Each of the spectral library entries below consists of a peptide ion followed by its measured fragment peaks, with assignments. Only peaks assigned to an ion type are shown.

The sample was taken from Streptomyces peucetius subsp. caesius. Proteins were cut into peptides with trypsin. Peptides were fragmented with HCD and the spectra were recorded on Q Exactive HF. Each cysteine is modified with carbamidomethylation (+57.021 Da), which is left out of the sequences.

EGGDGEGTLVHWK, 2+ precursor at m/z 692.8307
102.055|10 = a1
110.072|31 = immonium H
129.103|100 = y1-H2O
130.086|33 = y1-NH3
147.113|46 = y1
159.077|13 = a2
159.092|11 = immonium W
169.061|34 = b2-H2O
187.071|24 = b2
230.077|27 = internal-GGD
244.092|6 = b3
284.089|5 = internal-DGE-H2O
302.099|5 = internal-DGE
333.192|56 = y2
341.111|29 = b4-H2O
350.219|12 = internal-LVH
398.130|29 = b5-H2O
423.215|9 = internal-VHW
470.252|66 = y3
513.772|5 = y9++
527.176|10 = b6-H2O
569.323|23 = y4
682.410|18 = y5
683.818|6 = precursor-H2O++
783.442|10 = y6
822.466|8 = y7-H2O
840.475|47 = y7
969.525|7 = y8
1026.541|17 = y9
1141.561|9 = y10
Assignment confidence: near certain

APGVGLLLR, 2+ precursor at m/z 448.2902
70.066|100 = immonium P
72.081|29 = immonium V
86.097|80 = immonium L/I
127.087|5 = internal-PG-CO
141.102|40 = a2
143.118|5 = internal-GL-CO
155.082|38 = internal-PG
158.093|4 = y1-NH3
169.097|20 = b2
171.113|3 = internal-GL
175.119|23 = y1
199.180|9 = internal-LL-CO
226.119|17 = b3
227.177|6 = internal-LL
254.150|15 = internal-PGV
271.176|5 = y2-NH3
284.196|3 = internal-GLL
288.203|6 = y2
297.192|16 = a4
311.172|3 = internal-PGVG
325.188|4 = b4
401.288|10 = y3
412.771|60 = y8++
424.257|2 = internal-PGVGL
514.371|6 = y4
571.393|59 = y5
670.461|13 = y6
727.484|47 = y7
Assignment confidence: near certain

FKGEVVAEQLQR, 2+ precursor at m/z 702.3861
101.071|7 = immonium Q
112.088|9 = immonium R-NH3
120.081|21 = immonium F
157.110|6 = y1-H2O
158.093|9 = y1-NH3
175.119|89 = y1
259.144|6 = b2-NH3
276.170|26 = b2
300.153|27 = internal-VAE
303.179|8 = y2
399.224|9 = internal-EVVA
434.242|7 = a4
442.229|7 = internal-AEQL
462.239|6 = b4
544.321|14 = y4
561.302|8 = b5
628.852|14 = y11++
660.366|16 = b6
673.360|10 = y5
744.400|36 = y6
843.473|48 = y7
942.534|33 = y8
1071.581|11 = y9
1128.598|100 = y10
Assignment confidence: near certain

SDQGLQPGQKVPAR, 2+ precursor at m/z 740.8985
175.118|7 = y1
299.173|7 = internal-QGL
313.113|4 = b3-H2O
343.209|29 = y3
388.147|13 = b4
411.234|5 = internal-PGQK
426.752|8 = y8++
442.274|7 = y4
501.230|12 = b5
631.360|9 = y12-NH3++
639.867|6 = y12++
852.506|100 = y8
963.539|9 = y9-NH3
980.557|22 = y9
1150.679|7 = y11
Assignment confidence: near certain

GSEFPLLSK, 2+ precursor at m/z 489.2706
70.066|35 = immonium P
84.045|23 = immonium E-H2O
84.081|21 = immonium K-NH3
86.097|47 = immonium L/I
102.055|71 = immonium E
117.066|37 = a2
120.081|37 = immonium F
127.050|57 = b2-H2O
129.103|25 = y1-H2O
130.087|9 = y1-NH3
145.061|45 = b2
147.113|20 = y1
183.150|22 = internal-PL-CO
189.087|9 = internal-SE-CO
199.071|12 = internal-SE-H2O
201.124|4 = internal-LS
211.144|43 = internal-PL
216.134|6 = y2-H2O
217.082|14 = internal-SE
234.145|41 = y2
245.129|6 = internal-FP
249.124|16 = internal-EF-CO
256.093|66 = b3-H2O
259.108|6 = internal-EF-H2O
274.103|18 = b3
277.118|9 = internal-EF
279.187|29 = y5++
324.228|23 = internal-PLL
329.218|3 = y3-H2O
347.230|37 = y3
352.719|4 = y6++
358.212|12 = internal-FPL
403.162|5 = b4-H2O
411.260|7 = internal-PLLS
460.316|12 = y4
471.296|7 = internal-FPLL
480.268|3 = precursor-H2O++
539.355|6 = y5-H2O
557.366|100 = y5
613.299|3 = b6-H2O
686.423|6 = y6-H2O
704.435|34 = y6
815.467|3 = y7-H2O
833.477|6 = y7
Assignment confidence: near certain

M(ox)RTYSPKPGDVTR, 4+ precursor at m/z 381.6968
112.087|11 = immonium R-NH3
136.076|65 = immonium Y
158.093|7 = y1-NH3
175.119|44 = y1
259.139|8 = y2-NH3
270.108|20 = internal-PGD
276.167|43 = y2
322.672|17 = y6++
375.234|23 = y3
405.191|11 = b3
547.283|12 = y5
568.253|14 = b4
644.337|100 = y6
Assignment confidence: near certain